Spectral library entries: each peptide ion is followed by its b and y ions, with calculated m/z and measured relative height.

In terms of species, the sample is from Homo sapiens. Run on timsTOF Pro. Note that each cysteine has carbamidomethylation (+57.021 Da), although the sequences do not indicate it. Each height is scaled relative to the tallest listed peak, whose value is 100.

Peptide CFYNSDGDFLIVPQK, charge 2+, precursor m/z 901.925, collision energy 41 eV
275.17 45 y(2)
372.22 83 y(3)
471.29 54 y(4)
585.21 62 b(4)
672.24 100 b(5)
697.46 58 y(6)
959.32 13 b(8)
959.56 33 y(8)
1016.58 46 y(9)
1131.60 71 y(10)
1219.47 47 b(10)
1431.62 79 b(12)
1495.74 61 y(13)

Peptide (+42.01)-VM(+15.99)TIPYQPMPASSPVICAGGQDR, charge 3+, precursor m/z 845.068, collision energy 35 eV
475.23 59 y(4)
532.25 97 y(5)
536.76 47 y(10)++
603.28 68 y(6)
707.84 51 y(14)++
763.32 52 y(7)
876.40 32 y(8)
1072.52 34 y(20)++
1072.52 100 y(10)
1159.55 43 y(11)

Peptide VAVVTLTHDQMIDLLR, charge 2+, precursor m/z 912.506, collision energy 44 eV
684.43 81 b(7)
760.44 88 y(6)
888.50 66 y(7)
1003.52 68 y(8)
1140.58 58 y(9)
1241.63 100 y(10)

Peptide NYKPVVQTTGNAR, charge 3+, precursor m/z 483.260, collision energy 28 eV
406.21 40 b(3)
417.22 100 y(4)
516.28 57 b(9)++
518.27 52 y(5)
602.33 40 b(5)
619.32 85 y(6)
637.33 39 b(12)++
667.36 48 y(12)++
701.40 35 b(6)
747.37 39 y(7)
846.44 41 y(8)
945.51 31 y(9)

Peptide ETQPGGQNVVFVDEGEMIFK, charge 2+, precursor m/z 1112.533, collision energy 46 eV
538.31 100 y(4)
911.42 76 b(9)
968.44 52 y(8)
1010.49 34 b(10)
1067.51 55 y(9)
1157.56 57 b(11)
1214.58 52 y(10)
1313.64 91 y(11)
1412.71 33 y(12)
1526.76 40 y(13)

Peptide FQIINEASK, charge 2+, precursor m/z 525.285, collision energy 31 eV
276.13 44 b(2)
305.18 85 y(3)
389.22 52 b(3)
434.22 31 y(4)
548.27 43 y(5)
616.35 21 b(5)
661.35 75 y(6)
745.39 23 b(6)
774.44 100 y(7)
902.49 23 y(8)

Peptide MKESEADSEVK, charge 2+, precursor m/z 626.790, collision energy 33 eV
462.26 83 y(4)
648.32 82 y(6)
777.36 64 y(7)
864.39 71 y(8)
878.36 57 b(8)
993.44 67 y(9)
1007.40 100 b(9)
1121.53 46 y(10)